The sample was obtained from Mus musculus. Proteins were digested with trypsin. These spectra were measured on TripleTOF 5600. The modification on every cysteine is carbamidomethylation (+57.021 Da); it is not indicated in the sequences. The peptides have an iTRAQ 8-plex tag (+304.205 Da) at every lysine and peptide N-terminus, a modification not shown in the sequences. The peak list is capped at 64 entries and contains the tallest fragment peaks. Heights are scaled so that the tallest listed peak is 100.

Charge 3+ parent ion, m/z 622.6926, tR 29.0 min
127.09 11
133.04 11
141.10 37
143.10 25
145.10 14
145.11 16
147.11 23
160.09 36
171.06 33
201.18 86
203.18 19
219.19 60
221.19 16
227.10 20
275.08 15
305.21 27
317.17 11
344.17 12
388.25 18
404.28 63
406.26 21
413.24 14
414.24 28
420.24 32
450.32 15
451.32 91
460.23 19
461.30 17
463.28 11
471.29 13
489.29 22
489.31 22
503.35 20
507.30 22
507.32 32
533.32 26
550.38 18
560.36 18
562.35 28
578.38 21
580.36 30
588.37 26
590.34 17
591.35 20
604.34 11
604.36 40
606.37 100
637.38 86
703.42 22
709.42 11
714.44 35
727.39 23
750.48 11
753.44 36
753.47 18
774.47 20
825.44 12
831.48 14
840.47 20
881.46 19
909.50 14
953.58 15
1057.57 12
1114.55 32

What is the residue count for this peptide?
Length: 12 residues.

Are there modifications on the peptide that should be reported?
None.

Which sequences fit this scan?
#1 DLAVAGPEMQVK (firm, 99%)

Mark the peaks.
305.21 → tag ion
420.24 → b1
451.32 → y1
533.32 → b2
550.38 → y2
604.36 → b3
703.42 → b4
774.47 → b5
831.48 → b6
1057.57 → b8

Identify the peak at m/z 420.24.
At m/z 420.24: b1, corresponding to the first residue (D), charge 1+.

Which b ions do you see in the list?
b1, b2, b3, b4, b5, b6 and b8.

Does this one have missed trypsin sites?
Zero.

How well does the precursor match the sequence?
Theory gives m/z 622.6920; the error is then +1.0 ppm.